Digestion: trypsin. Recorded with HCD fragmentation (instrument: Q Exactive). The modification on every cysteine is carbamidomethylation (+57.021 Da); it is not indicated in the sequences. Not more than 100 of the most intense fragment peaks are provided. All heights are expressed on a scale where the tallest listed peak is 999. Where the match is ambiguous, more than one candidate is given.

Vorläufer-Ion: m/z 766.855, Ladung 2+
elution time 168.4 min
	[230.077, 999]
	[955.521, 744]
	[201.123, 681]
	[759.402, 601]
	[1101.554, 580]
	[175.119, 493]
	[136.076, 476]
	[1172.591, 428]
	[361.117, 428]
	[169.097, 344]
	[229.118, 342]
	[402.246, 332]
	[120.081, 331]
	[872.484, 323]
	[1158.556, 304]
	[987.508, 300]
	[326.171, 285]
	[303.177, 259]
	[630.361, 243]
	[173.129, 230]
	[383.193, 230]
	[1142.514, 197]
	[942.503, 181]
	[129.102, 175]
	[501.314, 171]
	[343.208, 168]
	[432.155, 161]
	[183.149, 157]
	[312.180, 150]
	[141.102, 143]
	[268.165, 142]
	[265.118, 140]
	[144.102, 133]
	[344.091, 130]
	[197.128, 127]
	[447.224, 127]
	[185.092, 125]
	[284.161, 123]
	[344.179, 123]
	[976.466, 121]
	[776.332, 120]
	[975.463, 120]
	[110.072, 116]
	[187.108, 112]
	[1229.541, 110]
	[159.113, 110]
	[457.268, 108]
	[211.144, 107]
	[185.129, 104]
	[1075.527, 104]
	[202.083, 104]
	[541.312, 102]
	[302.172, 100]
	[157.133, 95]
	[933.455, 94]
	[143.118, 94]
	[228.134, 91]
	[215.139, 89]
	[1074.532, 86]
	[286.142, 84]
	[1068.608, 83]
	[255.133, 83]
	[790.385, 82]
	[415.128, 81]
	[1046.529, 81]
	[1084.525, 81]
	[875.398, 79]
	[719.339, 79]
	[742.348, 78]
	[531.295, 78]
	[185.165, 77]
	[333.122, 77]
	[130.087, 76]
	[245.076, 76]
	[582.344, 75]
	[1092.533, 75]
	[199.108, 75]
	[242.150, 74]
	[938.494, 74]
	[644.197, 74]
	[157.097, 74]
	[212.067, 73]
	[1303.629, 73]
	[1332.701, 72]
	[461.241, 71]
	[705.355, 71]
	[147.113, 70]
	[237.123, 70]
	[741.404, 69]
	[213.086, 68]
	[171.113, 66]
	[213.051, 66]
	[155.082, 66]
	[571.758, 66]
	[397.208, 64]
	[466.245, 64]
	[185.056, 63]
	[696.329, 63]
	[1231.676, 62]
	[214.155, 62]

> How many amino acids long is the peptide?
Residue count: 13.

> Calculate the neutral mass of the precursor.
Multiplying (m/z − 1.00728) by 2 gives a neutral mass of 1531.695 Da.

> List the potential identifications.
DNMANDIN[Deamidated]EIVQR
Confidence in the match: fairly confident, 90%

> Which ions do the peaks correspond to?
- 175.12: y1
- 202.08: a2
- 212.07: b2-18
- 213.05: b2-17
- 230.08: b2
- 303.18: y2
- 333.12: a3
- 344.09: b3-17
- 361.12: b3
- 402.25: y3
- 415.13: b4-17
- 432.16: b4
- 644.20: b6-17
- 759.40: y6
- 872.48: y7
- 987.51: y8
- 1084.53: y9-17
- 1101.55: y9
- 1172.59: y10
- 1303.63: y11

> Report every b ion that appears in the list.
b2, b3 and b4.